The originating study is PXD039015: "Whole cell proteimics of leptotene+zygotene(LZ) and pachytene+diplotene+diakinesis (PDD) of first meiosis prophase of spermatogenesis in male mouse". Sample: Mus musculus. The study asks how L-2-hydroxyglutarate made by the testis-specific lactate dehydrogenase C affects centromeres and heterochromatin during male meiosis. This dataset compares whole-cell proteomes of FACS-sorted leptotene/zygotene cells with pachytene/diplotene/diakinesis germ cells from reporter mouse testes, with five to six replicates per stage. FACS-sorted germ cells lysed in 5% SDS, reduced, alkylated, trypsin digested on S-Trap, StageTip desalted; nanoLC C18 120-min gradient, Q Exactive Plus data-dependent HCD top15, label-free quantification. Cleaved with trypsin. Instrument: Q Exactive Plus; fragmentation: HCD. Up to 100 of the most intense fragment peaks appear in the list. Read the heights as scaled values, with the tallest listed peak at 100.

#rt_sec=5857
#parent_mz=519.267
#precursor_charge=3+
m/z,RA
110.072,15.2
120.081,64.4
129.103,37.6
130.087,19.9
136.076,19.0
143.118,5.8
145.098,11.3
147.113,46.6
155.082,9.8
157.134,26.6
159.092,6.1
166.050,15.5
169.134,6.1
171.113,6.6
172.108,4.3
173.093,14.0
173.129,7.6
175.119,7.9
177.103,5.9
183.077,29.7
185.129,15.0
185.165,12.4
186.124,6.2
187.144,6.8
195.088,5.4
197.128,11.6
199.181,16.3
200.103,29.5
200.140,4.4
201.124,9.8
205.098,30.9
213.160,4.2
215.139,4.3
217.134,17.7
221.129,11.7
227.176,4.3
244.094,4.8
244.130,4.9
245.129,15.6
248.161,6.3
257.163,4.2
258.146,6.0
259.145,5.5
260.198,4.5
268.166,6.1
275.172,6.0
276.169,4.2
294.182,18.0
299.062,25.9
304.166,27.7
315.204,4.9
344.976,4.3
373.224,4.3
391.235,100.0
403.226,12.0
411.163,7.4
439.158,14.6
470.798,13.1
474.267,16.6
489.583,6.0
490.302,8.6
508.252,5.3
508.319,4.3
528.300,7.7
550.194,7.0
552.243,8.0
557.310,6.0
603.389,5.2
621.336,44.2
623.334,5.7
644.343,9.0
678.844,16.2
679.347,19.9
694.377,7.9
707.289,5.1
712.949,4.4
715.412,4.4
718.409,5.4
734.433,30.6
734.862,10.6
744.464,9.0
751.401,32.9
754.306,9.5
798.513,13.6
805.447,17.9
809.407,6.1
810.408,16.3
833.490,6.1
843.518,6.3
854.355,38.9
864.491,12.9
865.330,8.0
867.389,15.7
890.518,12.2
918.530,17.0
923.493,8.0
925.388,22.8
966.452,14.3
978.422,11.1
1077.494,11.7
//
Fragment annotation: 147.113 (y1 +K), 294.182 (y2 +F), 391.235 (y3 +P), 490.302 (y4 +V), 603.389 (y5 +I), 718.409 (y6 +D), 805.447 (y7 +S), 403.226 (y7 2+), 918.530 (y8 +L), 528.300 (y9 2+ +H), 621.336 (y11 2+ +EG), 678.844 (y12 2+ +D), 200.103 (b2 +AQ), 129.103 (y1-H2O), 130.087 (y1-NH3), 276.169 (y2-H2O), 373.224 (y3-H2O), 183.077 (b2-NH3), 172.108 (a2), 439.158 (DEGH internal), 110.072 (H immonium), 120.081 (F immonium), 679.347 (y12 2+ iso1)
Best candidate: AQDEGHLSDIVPFK (0.99)
Modified residues: none | Formula: C69H106N18O23 | Cleavages seen: 11 of 13 | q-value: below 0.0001 | Protein's organism: Mus musculus | Measured neutral mass: 1554.779 Da
Another precursor seems to contribute: FGVIFAGAQK [z=2] - 205.098 (b2), 275.172 (y2), 304.166 (b3), 474.267 (y5), 833.490 (y8), 890.518 (y9)